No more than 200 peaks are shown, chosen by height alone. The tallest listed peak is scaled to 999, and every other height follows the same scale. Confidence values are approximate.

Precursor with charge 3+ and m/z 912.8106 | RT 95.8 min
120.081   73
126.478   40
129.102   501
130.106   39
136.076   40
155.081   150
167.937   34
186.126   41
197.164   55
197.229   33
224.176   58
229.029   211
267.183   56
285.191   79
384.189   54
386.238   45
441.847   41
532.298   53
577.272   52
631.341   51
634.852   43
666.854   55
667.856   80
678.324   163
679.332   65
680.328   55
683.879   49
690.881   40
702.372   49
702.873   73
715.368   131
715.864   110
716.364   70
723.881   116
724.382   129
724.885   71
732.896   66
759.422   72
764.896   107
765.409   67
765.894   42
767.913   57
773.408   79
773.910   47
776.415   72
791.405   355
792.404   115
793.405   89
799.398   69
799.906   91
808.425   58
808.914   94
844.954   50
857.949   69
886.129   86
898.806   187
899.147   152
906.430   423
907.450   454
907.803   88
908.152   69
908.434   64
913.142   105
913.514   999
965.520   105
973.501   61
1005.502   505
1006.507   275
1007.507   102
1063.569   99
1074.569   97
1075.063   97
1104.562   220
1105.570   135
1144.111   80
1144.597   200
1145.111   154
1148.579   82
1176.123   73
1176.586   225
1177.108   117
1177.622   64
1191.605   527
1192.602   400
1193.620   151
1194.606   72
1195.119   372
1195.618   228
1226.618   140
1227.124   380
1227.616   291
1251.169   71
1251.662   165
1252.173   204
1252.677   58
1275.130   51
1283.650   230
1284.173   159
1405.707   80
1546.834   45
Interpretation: [+43.0058]-KLTGM[+15.9949]AFRVPTANVSVVDLTC[+57.0215]RLE
Estimated probability: 0.50
Runners-up: other (confidence 0.50)
Annotation:
1191.605,y(10)
1005.502,y(8)
906.430,y(7)
1192.602,y(10) 13C
1227.124,y(22)²⁺ 13C
791.405,y(6)
1227.616,y(22)²⁺ 13C2
1006.507,y(8) 13C
1104.562,y(9)
678.324,y(5)
1226.618,y(22)²⁺
1105.570,y(9) 13C
715.368,b(13)-NH3²⁺
724.382,b(13)²⁺ 13C
723.881,b(13)²⁺
792.404,y(6) 13C
715.864,b(13)-NH3²⁺ 13C
764.896,b(14)-NH3²⁺
1007.507,y(8) 13C2
1063.569,b(9)
793.405,y(6) 13C2
773.408,b(14)²⁺
285.191,b(2)
702.873,y(12)²⁺
120.081,F immonium
724.885,b(13)²⁺ 13C2
716.364,b(13)-NH3²⁺ 13C2
857.949,b(16)-NH3²⁺
679.332,y(5) 13C
973.501,b(18)²⁺
808.425,b(15)-NH3²⁺
267.183,b(2)-H2O
666.854,b(12)²⁺
384.189,PTAN internal
532.298,b(9)²⁺
577.272,y(4)
631.341,b(11)²⁺
773.910,b(14)²⁺ 13C
386.238,b(3)

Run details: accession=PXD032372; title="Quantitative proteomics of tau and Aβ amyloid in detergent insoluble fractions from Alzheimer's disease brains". The sample was taken from Homo sapiens. Sample details: material: frontal cortex; clinical group: Alzheimer's disease. The proteins underwent Lys-N digestion. MS2 spectra: HCD, acquired on Orbitrap Eclipse.